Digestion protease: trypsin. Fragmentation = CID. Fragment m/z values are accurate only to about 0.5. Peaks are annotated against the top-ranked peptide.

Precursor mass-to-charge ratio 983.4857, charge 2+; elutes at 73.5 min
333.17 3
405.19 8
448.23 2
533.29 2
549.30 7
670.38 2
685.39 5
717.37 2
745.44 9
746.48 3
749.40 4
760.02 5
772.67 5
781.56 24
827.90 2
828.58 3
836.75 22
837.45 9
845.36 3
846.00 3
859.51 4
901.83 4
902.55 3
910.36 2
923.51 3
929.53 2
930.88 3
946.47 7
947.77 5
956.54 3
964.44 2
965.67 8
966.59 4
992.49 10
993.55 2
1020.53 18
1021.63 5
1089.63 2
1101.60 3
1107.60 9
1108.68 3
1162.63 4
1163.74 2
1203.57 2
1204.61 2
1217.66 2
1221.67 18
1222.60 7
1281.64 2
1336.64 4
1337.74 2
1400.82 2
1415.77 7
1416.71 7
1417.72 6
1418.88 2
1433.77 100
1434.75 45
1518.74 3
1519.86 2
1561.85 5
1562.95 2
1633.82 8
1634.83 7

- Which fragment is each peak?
  333.17 is y3; 448.23 is y4; 549.30 is y5; 749.40 is y7; 923.51 is y8; 1020.53 is y9; 1107.60 is y10; 1221.67 is y11; 1336.64 is y12; 1433.77 is y13; 1561.85 is y14; 781.56 is y14++; 405.19 is b3; 533.29 is b4; 745.44 is b6; 859.51 is b7; 946.47 is b8; 1217.66 is b10; 1417.72 is b12; 1518.74 is b13; 1633.82 is b14; 1089.63 is y10-H2O; 1203.57 is y11-H2O; 1204.61 is y11-NH3; 1415.77 is y13-H2O; 836.75 is y15-H2O++; 929.53 is b8-NH3; 746.48 is b6 isotope; 1021.63 is y9 isotope; 1108.68 is y10 isotope; 1222.60 is y11 isotope; 1337.74 is y12 isotope; 1418.88 is b12 isotope; 1434.75 is y13 isotope; 1519.86 is b13 isotope; 1562.95 is y14 isotope; 1634.83 is b14 isotope

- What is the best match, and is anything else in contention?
  * YIQKPDNSPC(pam)SITDSVK, 0.90